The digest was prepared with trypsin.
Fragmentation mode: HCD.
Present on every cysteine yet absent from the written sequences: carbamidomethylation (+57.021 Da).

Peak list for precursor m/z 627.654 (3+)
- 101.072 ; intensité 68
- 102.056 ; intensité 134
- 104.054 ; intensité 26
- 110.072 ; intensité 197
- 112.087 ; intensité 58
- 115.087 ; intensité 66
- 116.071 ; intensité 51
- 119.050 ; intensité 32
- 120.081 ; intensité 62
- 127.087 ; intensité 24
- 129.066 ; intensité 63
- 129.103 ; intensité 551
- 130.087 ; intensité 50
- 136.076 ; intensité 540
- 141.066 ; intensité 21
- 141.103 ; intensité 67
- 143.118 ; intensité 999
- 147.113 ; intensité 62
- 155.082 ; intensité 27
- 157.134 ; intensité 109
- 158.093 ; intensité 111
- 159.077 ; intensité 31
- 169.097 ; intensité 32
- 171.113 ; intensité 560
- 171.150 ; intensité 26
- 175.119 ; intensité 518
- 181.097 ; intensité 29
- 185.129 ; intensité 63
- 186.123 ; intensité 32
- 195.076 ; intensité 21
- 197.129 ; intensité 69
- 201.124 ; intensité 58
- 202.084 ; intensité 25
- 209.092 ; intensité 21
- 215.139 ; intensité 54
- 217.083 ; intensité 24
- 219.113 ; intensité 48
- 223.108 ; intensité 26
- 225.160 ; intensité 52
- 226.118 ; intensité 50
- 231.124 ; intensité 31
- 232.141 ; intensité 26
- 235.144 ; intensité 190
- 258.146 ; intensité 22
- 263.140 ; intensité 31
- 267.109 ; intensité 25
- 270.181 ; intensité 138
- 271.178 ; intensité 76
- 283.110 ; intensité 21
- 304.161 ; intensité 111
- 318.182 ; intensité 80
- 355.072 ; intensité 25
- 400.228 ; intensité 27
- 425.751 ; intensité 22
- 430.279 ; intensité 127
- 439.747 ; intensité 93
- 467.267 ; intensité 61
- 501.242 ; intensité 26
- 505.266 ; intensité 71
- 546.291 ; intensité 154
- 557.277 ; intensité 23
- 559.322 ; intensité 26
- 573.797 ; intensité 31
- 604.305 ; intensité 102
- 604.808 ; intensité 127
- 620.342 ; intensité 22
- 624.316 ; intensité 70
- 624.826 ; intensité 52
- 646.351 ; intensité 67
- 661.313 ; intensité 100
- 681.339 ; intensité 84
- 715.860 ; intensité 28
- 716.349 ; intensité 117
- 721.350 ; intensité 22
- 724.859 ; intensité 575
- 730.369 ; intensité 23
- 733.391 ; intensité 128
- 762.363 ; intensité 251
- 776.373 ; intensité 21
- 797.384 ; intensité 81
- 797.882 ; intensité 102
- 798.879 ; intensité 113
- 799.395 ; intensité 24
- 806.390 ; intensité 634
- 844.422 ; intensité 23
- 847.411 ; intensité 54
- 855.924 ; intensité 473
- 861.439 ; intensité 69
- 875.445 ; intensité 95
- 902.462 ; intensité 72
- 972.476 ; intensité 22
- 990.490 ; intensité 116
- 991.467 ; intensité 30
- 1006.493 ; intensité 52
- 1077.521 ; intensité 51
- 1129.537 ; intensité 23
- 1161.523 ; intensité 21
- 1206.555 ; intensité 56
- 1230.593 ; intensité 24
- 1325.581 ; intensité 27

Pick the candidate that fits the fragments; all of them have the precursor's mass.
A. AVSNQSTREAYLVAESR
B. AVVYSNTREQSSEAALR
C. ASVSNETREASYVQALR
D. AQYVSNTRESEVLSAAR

B
Matched b and y ion counts: 5 for A, 16 for B, 4 for C and 1 for D.

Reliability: near certain, 99%
Fragment matches: 175.12 [y1], 430.28 [y4], 559.32 [y5], 646.35 [y6], 733.39 [y7], 861.44 [y8], 990.49 [y9], 573.80 [y10²⁺], 624.32 [y11²⁺], 681.34 [y12²⁺], 724.86 [y13²⁺], 806.39 [y14²⁺], 855.92 [y15²⁺], 171.11 [b2], 270.18 [b3], 797.38 [b15²⁺], 158.09 [y1-NH3], 271.18 [y2-NH3], 716.35 [y7-NH3], 844.42 [y8-NH3], 972.48 [y9-H2O], 1230.59 [y11-NH3], 715.86 [y13-H2O²⁺], 797.88 [y14-NH3²⁺], 847.41 [y15-NH3²⁺], 143.12 [a2], 157.13 [internal-AL-CO], 185.13 [internal-AL], 202.08 [internal-SN], 217.08 [internal-SE], 235.14 [internal-VY-CO], 263.14 [internal-VY], 501.24 [internal-NTRE], 101.07 [imm Q], 102.06 [imm E], 112.09 [imm R-NH3], 136.08 [imm Y]